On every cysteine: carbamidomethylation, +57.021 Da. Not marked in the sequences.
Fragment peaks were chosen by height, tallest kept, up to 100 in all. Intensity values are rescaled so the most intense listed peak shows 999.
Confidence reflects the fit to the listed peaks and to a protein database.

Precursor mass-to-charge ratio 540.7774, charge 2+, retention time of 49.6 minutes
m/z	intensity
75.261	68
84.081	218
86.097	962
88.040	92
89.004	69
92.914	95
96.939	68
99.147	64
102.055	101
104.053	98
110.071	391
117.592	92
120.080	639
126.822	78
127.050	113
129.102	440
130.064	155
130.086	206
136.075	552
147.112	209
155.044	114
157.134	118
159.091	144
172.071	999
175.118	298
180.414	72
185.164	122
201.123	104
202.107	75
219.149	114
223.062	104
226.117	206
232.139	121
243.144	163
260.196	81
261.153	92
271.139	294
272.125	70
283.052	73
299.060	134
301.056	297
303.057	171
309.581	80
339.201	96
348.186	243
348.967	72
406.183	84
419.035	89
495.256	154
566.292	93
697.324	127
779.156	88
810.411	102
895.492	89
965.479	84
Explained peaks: 147.112 -> y1; 261.153 -> y2; 348.186 -> y3; 495.256 -> y4; 566.292 -> y5; 697.324 -> y6; 810.411 -> y7; 172.071 -> b2; 271.139 -> b3; 129.102 -> y1-H2O; 130.086 -> y1-NH3; 155.044 -> b2-NH3; 243.144 -> a3; 84.081 -> imm. K-NH3; 86.097 -> imm. L/I; 104.053 -> imm. M; 120.080 -> imm. F
Assignment: GNVLMAFSNK (prob. 99%)
Monoisotopic mass: 1079.5434 Da; Mass error: -2.9 ppm; Intensity explained: 51%; Bond coverage: 8 of 9; Protein's organism: Nitrospira moscoviensis; Order not shown by the fragments: G1-N2

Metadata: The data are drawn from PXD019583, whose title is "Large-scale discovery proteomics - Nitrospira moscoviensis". The analysed material came from Nitrospira moscoviensis. Sample details: run type: fraction series; strain: M-1; genome: NZ_CP011801.1; material: cells; medium: NOB mineral salts medium with nitrite; setting: membrane bioreactor, steady state; extract: soluble protein fraction, high pH reversed-phase fractionated; fraction: high pH fraction 8. Digestion enzyme: trypsin. Instrument = Q Exactive.